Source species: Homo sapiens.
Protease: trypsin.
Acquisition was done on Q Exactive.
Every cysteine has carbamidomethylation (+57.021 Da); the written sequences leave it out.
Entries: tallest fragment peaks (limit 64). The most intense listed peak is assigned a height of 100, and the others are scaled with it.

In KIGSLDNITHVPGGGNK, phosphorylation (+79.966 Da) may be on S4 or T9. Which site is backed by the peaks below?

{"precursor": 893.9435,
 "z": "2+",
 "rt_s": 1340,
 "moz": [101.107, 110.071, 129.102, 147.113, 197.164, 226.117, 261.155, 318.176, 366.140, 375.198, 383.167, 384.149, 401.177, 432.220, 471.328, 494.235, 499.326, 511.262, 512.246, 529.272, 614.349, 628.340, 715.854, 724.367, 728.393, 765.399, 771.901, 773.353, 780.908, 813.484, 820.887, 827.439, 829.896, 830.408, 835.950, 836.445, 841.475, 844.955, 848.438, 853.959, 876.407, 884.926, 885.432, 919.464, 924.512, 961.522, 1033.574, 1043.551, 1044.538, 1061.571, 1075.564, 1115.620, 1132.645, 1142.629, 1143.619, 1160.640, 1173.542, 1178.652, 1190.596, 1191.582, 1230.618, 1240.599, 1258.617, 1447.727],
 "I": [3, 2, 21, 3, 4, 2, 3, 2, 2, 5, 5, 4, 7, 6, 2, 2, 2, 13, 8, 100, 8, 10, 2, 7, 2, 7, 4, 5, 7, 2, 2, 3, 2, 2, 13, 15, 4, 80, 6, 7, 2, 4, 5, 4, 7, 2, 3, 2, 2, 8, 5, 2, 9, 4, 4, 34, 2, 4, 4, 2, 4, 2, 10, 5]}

Position of the modification: T9. Written out: KIGSLDNIT[+79.9663]HVPGGGNK. Checked against b5+ at 499.326, b6+ at 614.349 and b8+ at 841.475: T9 fits, no fit for S4.

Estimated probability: 0.99
Peak labels: y6+ 529.272, p-H3PO4++ 844.955, b11-H3PO4+ 1160.640, y1-H2O+ 129.102, b11+ 1258.617, y7+ 628.340, b10-H3PO4+ 1061.571, b6+ 614.349, y6-NH3+ 512.246, y8+ 765.399, y15-H3PO4++ 724.367, b9-H3PO4+ 924.512, y16-H3PO4++ 780.908, y5+ 432.220, y9-H3PO4+ 848.438, internal PGGGN 383.167, p-NH3++ 885.432, y15-H3PO4+ 1447.727, y15++ 773.353, y11-H3PO4+ 1075.564, y4+ 375.198, b8+ 841.475, a11+ 1230.618, b16-H3PO4++ 771.901, y12-H3PO4+ 1190.596, y1+ 147.113, y2+ 261.155, a1+ 101.107, b5+ 499.326, y3+ 318.176, y16++ 829.896, a8+ 813.484, y10-H3PO4+ 961.522, y11+ 1173.542, b11-H2O+ 1240.599, b7+ 728.393, a5+ 471.328, b16++ 820.887, imm(H) 110.071